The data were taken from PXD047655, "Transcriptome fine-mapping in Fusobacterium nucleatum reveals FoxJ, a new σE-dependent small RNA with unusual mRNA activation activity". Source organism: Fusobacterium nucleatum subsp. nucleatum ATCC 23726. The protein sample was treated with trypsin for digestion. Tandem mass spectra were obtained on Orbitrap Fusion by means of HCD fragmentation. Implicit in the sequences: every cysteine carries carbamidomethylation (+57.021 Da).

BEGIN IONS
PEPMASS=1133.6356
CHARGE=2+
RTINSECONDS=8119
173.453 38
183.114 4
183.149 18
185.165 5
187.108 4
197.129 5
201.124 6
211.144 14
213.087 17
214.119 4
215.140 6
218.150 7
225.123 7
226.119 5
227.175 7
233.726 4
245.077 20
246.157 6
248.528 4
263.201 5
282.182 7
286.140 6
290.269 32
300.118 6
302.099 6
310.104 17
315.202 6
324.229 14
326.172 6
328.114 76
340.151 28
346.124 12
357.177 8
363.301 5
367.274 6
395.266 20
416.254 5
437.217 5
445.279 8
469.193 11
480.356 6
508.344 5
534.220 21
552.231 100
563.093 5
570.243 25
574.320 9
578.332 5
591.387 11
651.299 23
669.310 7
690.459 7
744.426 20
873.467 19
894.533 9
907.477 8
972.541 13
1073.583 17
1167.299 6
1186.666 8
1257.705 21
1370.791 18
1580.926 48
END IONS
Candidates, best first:
1) QIDETVPIIALTVEGLENIAK (prob. 0.99)
Modified residues: none; Molecular formula: C101H172N24O34; Bond coverage: 12 of 20
Labelled peaks: y2 218.150 | y4 445.279 | y5 574.320 | y7 744.426 | y8 873.467 | y9 972.541 | y10 1073.583 | y11 1186.666 | y12 1257.705 | y13 1370.791 | y15 1580.926 | b3 357.177 | y2-NH3 201.124 | b2-NH3 225.123 | b3-NH3 340.151 | b4-NH3 469.193 | b5-NH3 570.243 | b6-NH3 669.310 | internal VEG 286.140 | internal PII 324.229 | internal DET-H2O 328.114 | internal DET 346.124 | internal PIIA 395.266